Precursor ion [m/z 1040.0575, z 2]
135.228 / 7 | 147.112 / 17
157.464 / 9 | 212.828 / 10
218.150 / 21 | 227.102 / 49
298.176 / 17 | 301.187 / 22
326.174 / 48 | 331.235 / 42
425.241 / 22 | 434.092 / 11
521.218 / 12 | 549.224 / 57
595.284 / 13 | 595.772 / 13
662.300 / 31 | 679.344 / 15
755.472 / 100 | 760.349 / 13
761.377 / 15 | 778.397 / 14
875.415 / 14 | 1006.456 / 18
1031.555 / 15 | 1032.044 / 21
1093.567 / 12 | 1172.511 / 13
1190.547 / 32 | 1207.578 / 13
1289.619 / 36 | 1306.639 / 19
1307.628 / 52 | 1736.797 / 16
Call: QWGGHLVNMTTVPEVVLAK
Assignment confidence: good, 90%
Modifications: none | Chemical formula: C94H151N25O26S | Calculated monoisotopic mass: 2078.0983 Da | Bonds covered: 6 of 18 | Stretches of unproven order: Q1-L6, N8-V12, P13-V16
Ions assigned:
147.112	y1
218.150	y2
331.235	y3
755.472	y7
679.344	b6
778.397	b7
549.224	b5-NH3
662.300	b6-NH3
761.377	b7-NH3
875.415	b8-NH3
1006.456	b9-NH3
1207.578	b11-H2O
1306.639	b12-H2O
1307.628	b12-NH3
1031.555	precursor-NH3++
227.102	internal PE
298.176	internal TVP
326.174	internal VPE
425.241	internal VPEV

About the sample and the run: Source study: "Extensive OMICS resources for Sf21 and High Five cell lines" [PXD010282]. Organisms in this study: Spodoptera frugiperda and Trichoplusia ni. Experimental condition: strain: High Five; material: cells; extract: tryptic peptides, high pH reversed-phase prefractionated; method: MaxQuant Andromeda peak list, HCD FTMS. The peptides result from digestion with trypsin. These are deconvoluted peaks, so an ion of higher charge, the precursor included, can appear at its 1+ m/z.